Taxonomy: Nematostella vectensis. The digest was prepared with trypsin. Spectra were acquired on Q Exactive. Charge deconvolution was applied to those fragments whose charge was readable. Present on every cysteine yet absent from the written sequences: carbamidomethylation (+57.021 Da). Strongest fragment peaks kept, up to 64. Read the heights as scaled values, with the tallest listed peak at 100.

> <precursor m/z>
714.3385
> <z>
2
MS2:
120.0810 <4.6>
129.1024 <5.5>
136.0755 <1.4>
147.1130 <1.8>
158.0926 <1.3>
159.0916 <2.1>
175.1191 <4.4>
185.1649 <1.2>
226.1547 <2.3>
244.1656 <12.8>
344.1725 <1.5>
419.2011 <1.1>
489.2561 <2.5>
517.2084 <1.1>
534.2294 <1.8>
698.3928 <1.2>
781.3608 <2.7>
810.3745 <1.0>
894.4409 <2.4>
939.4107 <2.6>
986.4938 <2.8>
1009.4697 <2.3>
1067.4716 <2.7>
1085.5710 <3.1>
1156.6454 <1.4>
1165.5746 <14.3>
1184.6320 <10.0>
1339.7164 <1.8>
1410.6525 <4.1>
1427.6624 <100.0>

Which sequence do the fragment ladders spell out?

The 2+ precursor at m/z 714.3385 corresponds to a neutral mass of 1426.662 Da.

The y series is read from the C-terminus and starts from water plus a proton (19.018):
y1 175.1191: +156.1013 = R
y3 489.2561: +314.1370 = a gap, perhaps Q + W
y5 781.3608: +292.1047 = a gap, perhaps E + Y
y6 894.4409: +113.0801 = L/I
y7 1009.4697: +115.0288 = D
y8 1165.5746: +156.1049 = R
Gap from the last y ion to MH+: 262.10 = a gap, perhaps D + F, or M + M

With a proton (1.007) as the starting point, the b ladder from the N-terminus reads:
b? 419.2011: +418.1938 = a gap, not read here
b? 534.2294: +115.0283 = D
b? 810.3745: +276.1451 = a gap, perhaps L/I + Y
b? 939.4107: +129.0362 = E
b? 1067.4716: +128.0609 = Q
The gap from the last b ion to the whole peptide (MH+, less water) is 342.19, which corresponds to a gap, perhaps R + W

Joining the ladders at b 810.3745 and y 781.3608: 163.06 = Y
Joining the ladders at b 1067.4716 and y 175.1191: 186.09 = W

Putting the steps together: {262.10}RDLYEQWR. This is not a full sequence. Mass does not tell L from I, so L stands for either.

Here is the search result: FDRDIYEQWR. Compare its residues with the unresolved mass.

262.10: FD, 262.095 by calculation
Its calculated mass is 1426.663 Da, and the precursor gives 1426.662.

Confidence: near certain
Annotated peaks: {"p+": 1427.6624, "y8+": 1165.5746, "imm(F)": 120.0810, "y1+": 175.1191, "b8+": 1067.4716, "y5+": 781.3608, "b7+": 939.4107, "y3+": 489.2561, "y6+": 894.4409, "y7+": 1009.4697, "imm(W)": 159.0916, "b4+": 534.2294, "y2-NH3+": 344.1725, "imm(Y)": 136.0755, "y1-NH3+": 158.0926, "b4-NH3+": 517.2084, "b3+": 419.2011, "b6+": 810.3745}